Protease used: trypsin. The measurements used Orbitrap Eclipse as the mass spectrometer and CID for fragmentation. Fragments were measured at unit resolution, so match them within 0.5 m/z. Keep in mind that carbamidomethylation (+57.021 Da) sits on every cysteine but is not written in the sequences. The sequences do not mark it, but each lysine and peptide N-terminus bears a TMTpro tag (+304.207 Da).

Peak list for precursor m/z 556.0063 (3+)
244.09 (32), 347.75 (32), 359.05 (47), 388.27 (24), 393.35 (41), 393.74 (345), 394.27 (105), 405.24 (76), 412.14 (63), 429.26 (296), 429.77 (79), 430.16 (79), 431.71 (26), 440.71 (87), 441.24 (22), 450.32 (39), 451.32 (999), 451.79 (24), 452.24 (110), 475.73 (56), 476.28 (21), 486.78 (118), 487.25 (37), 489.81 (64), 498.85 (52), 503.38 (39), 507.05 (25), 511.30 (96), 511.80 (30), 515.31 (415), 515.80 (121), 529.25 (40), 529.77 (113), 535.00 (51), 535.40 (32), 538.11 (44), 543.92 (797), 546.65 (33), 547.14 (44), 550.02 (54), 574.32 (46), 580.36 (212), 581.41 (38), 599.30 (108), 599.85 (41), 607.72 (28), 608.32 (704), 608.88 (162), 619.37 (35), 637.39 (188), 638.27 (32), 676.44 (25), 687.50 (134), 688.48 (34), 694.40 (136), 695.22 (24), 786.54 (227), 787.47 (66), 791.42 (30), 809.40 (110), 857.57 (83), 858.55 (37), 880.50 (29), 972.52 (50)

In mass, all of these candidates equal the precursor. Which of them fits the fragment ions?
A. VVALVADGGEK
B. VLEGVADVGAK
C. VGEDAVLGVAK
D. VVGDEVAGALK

Best fit: A

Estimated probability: 99%
Labelled peaks: 347.75 y4++, 393.74 b5++, 405.24 y5++, 429.26 b6++, 440.71 y6++, 451.32 y1, 486.78 b7++, 503.38 b2, 515.31 b8++, 543.92 b9++, 574.32 b3, 580.36 y2, 581.41 y2 iso1, 599.30 b10-H2O++, 608.32 b10++, 619.37 y3-H2O, 637.39 y3, 638.27 y3 iso1, 676.44 y4-H2O, 687.50 b4, 688.48 b4 iso1, 694.40 y4, 695.22 y4 iso1, 786.54 b5, 787.47 b5 iso1, 791.42 y5-H2O, 809.40 y5, 857.57 b6, 858.55 b6 iso1, 880.50 y6, 972.52 b7